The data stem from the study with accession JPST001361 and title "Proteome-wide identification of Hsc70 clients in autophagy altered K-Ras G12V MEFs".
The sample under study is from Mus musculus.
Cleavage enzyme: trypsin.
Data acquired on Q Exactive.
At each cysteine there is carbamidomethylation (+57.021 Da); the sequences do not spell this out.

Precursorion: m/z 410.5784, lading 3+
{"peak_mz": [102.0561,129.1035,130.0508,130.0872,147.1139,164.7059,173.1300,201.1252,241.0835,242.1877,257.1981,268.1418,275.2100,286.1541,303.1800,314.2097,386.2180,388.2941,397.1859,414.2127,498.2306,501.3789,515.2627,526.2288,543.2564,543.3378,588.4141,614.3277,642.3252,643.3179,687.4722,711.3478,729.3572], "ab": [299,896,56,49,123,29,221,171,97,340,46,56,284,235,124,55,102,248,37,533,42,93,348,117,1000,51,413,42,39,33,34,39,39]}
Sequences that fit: {"REQEVSILKK": "99%"}
Modifications: none; Formula: C53H96N16O17; Calculated mass: 1228.7139 Da; Precursor mass error: -0.5 ppm; Share of listed intensity explained: 93%; Cleavages seen: 8 of 9; Protein's organism: Mus musculus; Neutral mass: 1228.713 Da
Labelled peaks: 543.2564 [b4] | 129.1035 [y1-H2O] | 414.2127 [b3] | 588.4141 [y5] | 515.2627 [a4] | 242.1877 [int(LK)] | 102.0561 [imm. E] | 275.2100 [y2] | 388.2941 [y3] | 286.1541 [b2] | 173.1300 [int(SI-CO)] | 201.1252 [int(SI)] | 147.1139 [y1] | 526.2288 [b4-NH3] | 386.2180 [a3] | 501.3789 [y4] | 268.1418 [b2-H2O] | 314.2097 [int(SIL)] | 130.0872 [y1-NH3] | 257.1981 [y2-H2O] | 614.3277 [a5] | 711.3478 [b6-H2O] | 642.3252 [b5] | 729.3572 [b6] | 397.1859 [b3-NH3]